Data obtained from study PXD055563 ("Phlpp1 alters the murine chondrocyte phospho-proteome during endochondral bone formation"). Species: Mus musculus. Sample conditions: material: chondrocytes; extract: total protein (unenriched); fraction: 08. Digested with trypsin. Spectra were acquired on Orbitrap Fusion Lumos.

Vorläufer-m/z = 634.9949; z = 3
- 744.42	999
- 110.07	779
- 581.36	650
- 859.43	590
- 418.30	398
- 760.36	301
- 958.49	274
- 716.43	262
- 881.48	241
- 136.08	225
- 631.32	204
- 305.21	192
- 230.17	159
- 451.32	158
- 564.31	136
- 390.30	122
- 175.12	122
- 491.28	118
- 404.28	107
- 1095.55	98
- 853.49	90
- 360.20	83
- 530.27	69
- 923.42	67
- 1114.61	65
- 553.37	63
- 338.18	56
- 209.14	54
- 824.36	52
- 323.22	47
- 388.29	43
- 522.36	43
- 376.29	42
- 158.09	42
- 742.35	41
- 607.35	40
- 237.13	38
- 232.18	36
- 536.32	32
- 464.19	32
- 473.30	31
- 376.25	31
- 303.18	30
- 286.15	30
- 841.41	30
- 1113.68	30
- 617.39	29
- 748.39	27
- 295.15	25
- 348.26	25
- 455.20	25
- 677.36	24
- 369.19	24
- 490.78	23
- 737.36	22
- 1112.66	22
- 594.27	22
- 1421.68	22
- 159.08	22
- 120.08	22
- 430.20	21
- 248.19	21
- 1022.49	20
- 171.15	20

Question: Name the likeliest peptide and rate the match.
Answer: (+304.21)-IYYHVVETGSM(+15.99)GAR 99%

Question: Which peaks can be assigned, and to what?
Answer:
mz,ion
175.12,y1
303.18,y3
594.27,y6
824.36,y8
923.42,y9
1022.49,y10
418.30,b1
581.36,b2
744.42,b3
881.48,b4
490.78,b5(2+)
158.09,y1-17
286.15,y3-17
530.27,y6-64
631.32,y7-64
760.36,y8-64
859.43,y9-64
958.49,y10-64
1095.55,y11-64
1421.68,y13-64
390.30,a1
553.37,a2
716.43,a3
853.49,a4
159.08,internal TG
209.14,internal HV-28
237.13,internal HV
464.19,internal YYH
110.07,immonium H
136.08,immonium Y
305.21,cleaved tag

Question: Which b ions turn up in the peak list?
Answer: b1, b2, b3, b4 and b5.

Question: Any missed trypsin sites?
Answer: None.

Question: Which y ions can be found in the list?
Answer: y1, y3, y6, y8, y9 and y10.

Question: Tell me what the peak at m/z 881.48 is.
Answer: m/z 881.48 is b4: the first 4 residues (IYYH), charge 1+.